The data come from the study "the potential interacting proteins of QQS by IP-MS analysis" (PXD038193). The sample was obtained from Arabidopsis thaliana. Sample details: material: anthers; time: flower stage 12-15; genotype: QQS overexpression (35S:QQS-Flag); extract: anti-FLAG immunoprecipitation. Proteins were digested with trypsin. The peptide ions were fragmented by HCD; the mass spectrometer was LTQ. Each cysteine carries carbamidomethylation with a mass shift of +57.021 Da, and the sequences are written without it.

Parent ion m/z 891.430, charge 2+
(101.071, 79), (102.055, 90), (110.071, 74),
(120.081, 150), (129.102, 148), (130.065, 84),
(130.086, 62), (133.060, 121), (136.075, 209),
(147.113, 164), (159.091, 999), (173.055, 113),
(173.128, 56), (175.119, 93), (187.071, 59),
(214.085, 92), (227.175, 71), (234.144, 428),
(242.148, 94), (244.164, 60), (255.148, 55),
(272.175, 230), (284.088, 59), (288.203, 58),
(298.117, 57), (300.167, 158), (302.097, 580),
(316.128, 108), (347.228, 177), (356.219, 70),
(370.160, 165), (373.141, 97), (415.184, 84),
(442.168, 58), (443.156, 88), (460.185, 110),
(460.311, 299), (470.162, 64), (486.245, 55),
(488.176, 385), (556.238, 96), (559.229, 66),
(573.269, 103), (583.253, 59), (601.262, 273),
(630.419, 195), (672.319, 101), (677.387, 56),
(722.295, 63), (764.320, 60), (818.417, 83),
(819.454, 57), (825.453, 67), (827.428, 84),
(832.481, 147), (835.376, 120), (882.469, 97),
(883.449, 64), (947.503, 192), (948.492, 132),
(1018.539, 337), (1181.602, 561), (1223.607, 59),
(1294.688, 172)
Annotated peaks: 147.113 (y1 +K); 234.144 (y2 +S); 347.228 (y3 +I); 460.311 (y4 +L); 630.419 (y6 +GI); 832.481 (y8 +SD); 947.503 (y9 +D); 1018.539 (y10 +A); 1181.602 (y11 +Y); 1294.688 (y12 +L); 173.055 (b2 +DG); 302.097 (b3 +E); 488.176 (b4 +W); 601.262 (b5 +L); 764.320 (b6 +Y); 129.102 (y1-18); 130.086 (y1-17); 284.088 (b3-18); 470.162 (b4-18); 583.253 (b5-18); 460.185 (a4); 573.269 (a5); 187.071 (internal GE); 227.175 (internal IL); 298.117 (internal EW-18); 316.128 (internal EW); 102.055 (E immonium); 136.075 (Y immonium); 159.091 (W immonium)
First choice: DGEWLYADSDGILISK [99%]
Elemental formula: C80H120N18O28; Calculated mass: 1780.8519 Da; Matched intensity: 66%; Backbone bonds with an ion: 12 of 15; Source protein: Putative 4-hydroxy-4-methyl-2-oxoglutarate aldolase 3 (At5g56260, Q9FH13); Residues: 146-161; Species: Arabidopsis thaliana; Precursor neutral mass: 1780.845 Da; Order taken from the database: D1-G2, S9-D10, G11-I12